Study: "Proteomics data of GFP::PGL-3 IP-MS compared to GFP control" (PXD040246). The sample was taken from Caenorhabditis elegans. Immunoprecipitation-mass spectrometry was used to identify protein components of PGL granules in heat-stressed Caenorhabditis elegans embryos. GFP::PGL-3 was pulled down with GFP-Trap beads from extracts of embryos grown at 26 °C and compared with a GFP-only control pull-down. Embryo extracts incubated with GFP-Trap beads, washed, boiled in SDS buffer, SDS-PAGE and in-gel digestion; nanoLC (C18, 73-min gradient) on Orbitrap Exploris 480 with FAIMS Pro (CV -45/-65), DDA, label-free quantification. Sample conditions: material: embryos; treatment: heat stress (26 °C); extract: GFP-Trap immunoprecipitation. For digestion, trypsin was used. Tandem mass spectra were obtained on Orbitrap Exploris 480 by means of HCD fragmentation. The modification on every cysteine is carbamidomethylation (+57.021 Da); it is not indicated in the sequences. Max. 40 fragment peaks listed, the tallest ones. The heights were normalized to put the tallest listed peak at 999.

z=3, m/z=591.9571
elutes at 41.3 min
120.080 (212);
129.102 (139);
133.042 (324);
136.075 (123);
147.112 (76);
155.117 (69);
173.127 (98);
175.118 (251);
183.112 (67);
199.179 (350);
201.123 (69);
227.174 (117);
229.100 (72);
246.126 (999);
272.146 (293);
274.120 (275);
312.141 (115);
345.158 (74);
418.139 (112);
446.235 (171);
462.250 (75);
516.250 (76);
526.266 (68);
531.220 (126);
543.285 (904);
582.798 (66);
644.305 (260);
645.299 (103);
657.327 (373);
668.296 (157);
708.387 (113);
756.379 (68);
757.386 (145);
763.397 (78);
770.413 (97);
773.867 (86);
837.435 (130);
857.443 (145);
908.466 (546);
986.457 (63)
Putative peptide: ILCEQLCSLNPGVDR 0.99
Elemental formula: C73H124N22O25S2
Monoisotopic mass: 1772.8549 Da
Precursor error: -3.1 ppm
Taxon: Caenorhabditis elegans
Measured neutral mass: 1772.849 Da
Residues whose order the peaks leave open: C3-E4, G12-D14
Assignments:
120.080 (212) <?>;
129.102 (139) <?>;
133.042 (324) <immonium C(cam)>;
136.075 (123) <?>;
147.112 (76) <?>;
155.117 (69) <?>;
173.127 (98) <internal SL-CO>;
175.118 (251) <y1+>;
183.112 (67) <internal SL-H2O>;
199.179 (350) <a2+>;
201.123 (69) <internal SL>;
227.174 (117) <b2+>;
229.100 (72) <?>;
246.126 (999) <internal LC-CO>;
272.146 (293) <y5++>;
274.120 (275) <internal LC>;
312.141 (115) <?>;
345.158 (74) <?>;
418.139 (112) <internal CEQ>;
446.235 (171) <y4+>;
462.250 (75) <?>;
516.250 (76) <b4+>;
526.266 (68) <?>;
531.220 (126) <internal LCEQ>;
543.285 (904) <y5+>;
582.798 (66) <?>;
644.305 (260) <b5+>;
645.299 (103) <?>;
657.327 (373) <y6+>;
668.296 (157) <?>;
708.387 (113) <?>;
756.379 (68) <?>;
757.386 (145) <b6+>;
763.397 (78) <?>;
770.413 (97) <y7+>;
773.867 (86) <?>;
837.435 (130) <?>;
857.443 (145) <y8+>;
908.466 (546) <?>;
986.457 (63) <?>